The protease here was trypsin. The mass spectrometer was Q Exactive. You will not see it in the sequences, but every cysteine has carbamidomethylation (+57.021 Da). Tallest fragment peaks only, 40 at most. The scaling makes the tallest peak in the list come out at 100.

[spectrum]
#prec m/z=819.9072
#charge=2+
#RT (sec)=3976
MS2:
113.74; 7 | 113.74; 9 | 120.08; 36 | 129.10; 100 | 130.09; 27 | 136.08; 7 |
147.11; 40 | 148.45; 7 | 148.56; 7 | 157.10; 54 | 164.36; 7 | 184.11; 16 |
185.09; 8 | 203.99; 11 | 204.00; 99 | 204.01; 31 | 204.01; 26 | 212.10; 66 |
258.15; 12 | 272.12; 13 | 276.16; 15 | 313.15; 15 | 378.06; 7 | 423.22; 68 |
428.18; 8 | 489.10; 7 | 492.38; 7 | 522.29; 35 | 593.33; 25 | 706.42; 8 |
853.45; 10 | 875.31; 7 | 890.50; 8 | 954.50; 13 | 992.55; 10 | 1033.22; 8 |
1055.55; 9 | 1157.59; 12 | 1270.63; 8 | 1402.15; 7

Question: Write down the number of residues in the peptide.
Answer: Length: 15 residues.

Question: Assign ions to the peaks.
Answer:
y1+	147.11
y2+	276.16
y3+	423.22
y4+	522.29
y5+	593.33
y6+	706.42
y7+	853.45
y8+	954.50
y9+	1055.55
y11+	1270.63
b2+	157.10
b3+	272.12
y1-NH3+	130.09
y2-H2O+	258.15
y8-CH4SO+	890.50
a2+	129.10
int PN-CO	184.11
int PN	212.10
int PNT	313.15
int DPNT	428.18
imm. F	120.08

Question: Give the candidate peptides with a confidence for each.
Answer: GVDPNTTTM(+15.99)LAVFEK [0.99]